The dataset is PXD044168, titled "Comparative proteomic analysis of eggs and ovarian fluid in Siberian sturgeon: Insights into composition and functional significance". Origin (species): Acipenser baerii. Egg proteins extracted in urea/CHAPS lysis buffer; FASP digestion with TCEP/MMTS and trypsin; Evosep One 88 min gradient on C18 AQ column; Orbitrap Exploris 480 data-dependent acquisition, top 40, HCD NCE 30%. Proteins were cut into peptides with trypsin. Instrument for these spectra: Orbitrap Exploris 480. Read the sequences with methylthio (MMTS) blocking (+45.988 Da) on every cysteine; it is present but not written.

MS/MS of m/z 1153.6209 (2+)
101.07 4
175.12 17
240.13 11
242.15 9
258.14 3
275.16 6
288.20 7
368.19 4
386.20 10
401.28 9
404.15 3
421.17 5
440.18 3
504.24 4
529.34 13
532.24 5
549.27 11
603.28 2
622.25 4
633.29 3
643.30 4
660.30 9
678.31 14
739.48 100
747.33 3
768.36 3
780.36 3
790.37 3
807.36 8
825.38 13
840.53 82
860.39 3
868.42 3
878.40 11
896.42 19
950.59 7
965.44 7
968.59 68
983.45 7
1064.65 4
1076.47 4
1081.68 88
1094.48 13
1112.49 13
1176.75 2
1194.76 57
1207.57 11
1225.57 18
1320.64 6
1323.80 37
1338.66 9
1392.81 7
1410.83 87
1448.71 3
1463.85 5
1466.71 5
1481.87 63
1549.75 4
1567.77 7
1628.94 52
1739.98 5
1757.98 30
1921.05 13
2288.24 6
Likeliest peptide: GSLQYEFASEILQTPIQLIR - 0.99
Monoisotopic mass: 2305.2318 Da
Intensity explained: 92%
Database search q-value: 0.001
Protein: Vitellogenin (EOD39_12989, A0A662YPP2)
Precursor neutral mass: 2305.227 Da
Explained peaks: 101.07 [immonium Q], 175.12 [y1], 240.13 [b3-H2O], 242.15 [LQ internal], 258.14 [b3], 288.20 [y2], 368.19 [b4-H2O], 386.20 [b4], 440.18 [YEF internal], 532.24 [b5-NH3], 549.27 [b5], 660.30 [b6-H2O], 678.31 [b6], 739.48 [y6], 807.36 [b7-H2O], 825.38 [b7], 840.53 [y7], 868.42 [a8], 878.40 [b8-H2O], 896.42 [b8], 965.44 [b9-H2O], 968.59 [y8], 983.45 [b9], 1064.65 [y9-NH3], 1081.68 [y9], 1094.48 [b10-H2O], 1112.49 [b10], 1176.75 [y10-H2O], 1194.76 [y10], 1207.57 [b11-H2O], 1225.57 [b11], 1320.64 [b12-H2O], 1323.80 [y11], 1338.66 [b12], 1392.81 [y12-H2O], 1410.83 [y12], 1448.71 [b13-H2O], 1463.85 [y13-H2O], 1466.71 [b13], 1481.87 [y13], 1549.75 [b14-H2O], 1567.77 [b14], 1628.94 [y14], 1739.98 [y15-H2O], 1757.98 [y15], 1921.05 [y16]